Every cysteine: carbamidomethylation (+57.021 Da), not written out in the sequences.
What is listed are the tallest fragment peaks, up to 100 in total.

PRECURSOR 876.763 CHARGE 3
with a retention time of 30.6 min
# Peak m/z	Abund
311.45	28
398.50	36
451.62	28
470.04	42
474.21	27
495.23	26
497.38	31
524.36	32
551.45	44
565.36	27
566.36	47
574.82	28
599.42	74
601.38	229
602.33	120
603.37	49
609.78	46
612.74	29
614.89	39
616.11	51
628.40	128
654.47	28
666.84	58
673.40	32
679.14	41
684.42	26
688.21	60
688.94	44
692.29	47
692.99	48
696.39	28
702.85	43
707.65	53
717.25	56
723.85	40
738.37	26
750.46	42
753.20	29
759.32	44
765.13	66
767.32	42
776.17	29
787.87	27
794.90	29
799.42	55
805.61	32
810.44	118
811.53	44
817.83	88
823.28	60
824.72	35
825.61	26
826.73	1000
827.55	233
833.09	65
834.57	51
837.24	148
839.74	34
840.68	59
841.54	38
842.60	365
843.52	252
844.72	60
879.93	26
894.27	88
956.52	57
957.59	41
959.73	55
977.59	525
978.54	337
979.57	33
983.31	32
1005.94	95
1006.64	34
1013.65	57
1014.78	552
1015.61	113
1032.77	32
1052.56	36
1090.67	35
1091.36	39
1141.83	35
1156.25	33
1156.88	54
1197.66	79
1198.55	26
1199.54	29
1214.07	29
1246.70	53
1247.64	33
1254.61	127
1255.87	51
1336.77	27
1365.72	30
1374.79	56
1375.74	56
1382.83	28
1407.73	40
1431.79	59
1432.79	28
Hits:
  GSP[+15.9949]GLHGQAGVP[+15.9949]GVQGP[+15.9949]AGNP[+15.9949]GAP[+15.9949]GINGK (0.70)
  other (0.30)
Observed mass: 2627.267 Da
Explained peaks: 565.36 [b6] | 601.38 [y6] | 602.33 [y6 isotope] | 654.47 [y7-H2O] | 750.46 [b8] | 826.73 [y18++] | 837.24 [b19++] | 842.60 [y9] | 843.52 [y9 isotope] | 894.27 [b20++] | 956.52 [y10] | 957.59 [y10 isotope] | 977.59 [b11] | 978.54 [b11 isotope] | 1005.94 [b23-H2O++ or b23-NH3++] | 1013.65 [y11] | 1014.78 [b23++] | 1197.66 [y13] | 1198.55 [y13 isotope] | 1246.70 [b14] | 1247.64 [b14 isotope] | 1254.61 [y14] | 1374.79 [b15] | 1375.74 [b15 isotope] | 1382.83 [y15] | 1431.79 [b16] | 1432.79 [b16 isotope]

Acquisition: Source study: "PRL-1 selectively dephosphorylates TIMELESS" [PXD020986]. Source organism: Drosophila melanogaster. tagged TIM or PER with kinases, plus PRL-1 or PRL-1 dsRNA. Sample conditions: strain: S2; material: cells, immunoprecipitated gel band. Proteins were proteolysed with trypsin. Spectra were recorded on LTQ Orbitrap Elite using CID fragmentation. Expect fragment mass errors of up to 0.5 m/z.